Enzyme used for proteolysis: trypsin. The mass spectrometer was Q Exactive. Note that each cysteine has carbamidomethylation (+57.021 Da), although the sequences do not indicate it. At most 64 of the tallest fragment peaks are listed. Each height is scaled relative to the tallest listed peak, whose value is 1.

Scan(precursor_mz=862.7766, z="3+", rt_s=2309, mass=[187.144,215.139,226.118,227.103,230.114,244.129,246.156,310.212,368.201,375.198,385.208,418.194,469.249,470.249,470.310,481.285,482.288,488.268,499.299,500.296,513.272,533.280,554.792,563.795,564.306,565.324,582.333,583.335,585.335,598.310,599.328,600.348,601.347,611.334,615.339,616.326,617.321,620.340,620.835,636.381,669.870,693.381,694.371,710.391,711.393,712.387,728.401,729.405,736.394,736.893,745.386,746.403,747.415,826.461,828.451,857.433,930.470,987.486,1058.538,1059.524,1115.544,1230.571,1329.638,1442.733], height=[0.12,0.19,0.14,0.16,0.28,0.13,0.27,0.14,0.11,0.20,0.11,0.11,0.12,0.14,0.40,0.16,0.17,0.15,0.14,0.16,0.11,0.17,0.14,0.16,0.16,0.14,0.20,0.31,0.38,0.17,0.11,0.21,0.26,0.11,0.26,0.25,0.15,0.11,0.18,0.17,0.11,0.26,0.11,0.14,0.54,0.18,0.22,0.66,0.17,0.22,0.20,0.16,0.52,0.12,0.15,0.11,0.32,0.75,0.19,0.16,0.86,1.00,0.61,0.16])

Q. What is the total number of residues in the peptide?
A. 24 amino acid residues.

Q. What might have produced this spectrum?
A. RITVDKDNTTIVDGAGGQQEIEAR (99%)

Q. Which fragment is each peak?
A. 187.14 is internal-IT-CO, 215.14 is internal-IT, 244.13 is internal-DK, 246.16 is y2, 375.20 is y3, 385.21 is internal-IVDG, 470.31 is b4, 513.27 is b9-H2O++, 563.80 is b10-H2O++, 585.34 is b5, 617.32 is y5, 620.34 is b11-H2O++, 620.84 is b11-NH3++, 669.87 is b12-H2O++, 736.39 is b13++, 736.89 is b13++ 13C, 745.39 is y6, 828.45 is b7, 857.43 is b17++, 930.47 is y8, 987.49 is y9, 1058.54 is y10, 1115.54 is y11, 1230.57 is y12, 1329.64 is y13, 1442.73 is y14

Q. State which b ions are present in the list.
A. b4, b5, b7, b13 and b17.

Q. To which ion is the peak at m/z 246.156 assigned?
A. m/z 246.156 is labelled y2, which refers to the last 2 residues (AR), charge 1+.

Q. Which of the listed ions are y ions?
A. y2, y3, y5, y6, y8, y9, y10, y11, y12, y13 and y14.

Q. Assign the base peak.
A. You are looking at y12 at m/z 1230.571, which corresponds to the last 12 residues (DGAGGQQEIEAR), charge 1+.